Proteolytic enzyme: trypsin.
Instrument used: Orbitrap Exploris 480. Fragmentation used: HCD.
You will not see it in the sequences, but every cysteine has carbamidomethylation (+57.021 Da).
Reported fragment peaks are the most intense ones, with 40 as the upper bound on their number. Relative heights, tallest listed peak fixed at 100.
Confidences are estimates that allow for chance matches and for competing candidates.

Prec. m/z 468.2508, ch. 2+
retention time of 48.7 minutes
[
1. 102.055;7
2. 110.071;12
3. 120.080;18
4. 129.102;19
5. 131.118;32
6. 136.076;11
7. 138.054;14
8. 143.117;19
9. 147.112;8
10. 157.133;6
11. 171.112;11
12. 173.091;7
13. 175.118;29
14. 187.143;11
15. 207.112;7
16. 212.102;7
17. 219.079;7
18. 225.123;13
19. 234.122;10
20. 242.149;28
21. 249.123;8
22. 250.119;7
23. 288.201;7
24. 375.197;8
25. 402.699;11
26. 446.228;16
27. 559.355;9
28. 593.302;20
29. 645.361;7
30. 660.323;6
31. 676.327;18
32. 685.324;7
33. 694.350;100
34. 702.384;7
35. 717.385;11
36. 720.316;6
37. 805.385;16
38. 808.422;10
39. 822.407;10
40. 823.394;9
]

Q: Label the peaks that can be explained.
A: y1 at 175.118; y3 at 375.197; y5 at 593.302; y6 at 694.350; y7 at 822.407; b2 at 242.149; y7-NH3 at 805.385; y7-H2O(2+) at 402.699; b2-NH3 at 225.123; internal TF at 249.123; E immonium at 102.055; F immonium at 120.080

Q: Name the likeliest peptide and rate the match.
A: LQTFAAER - 0.99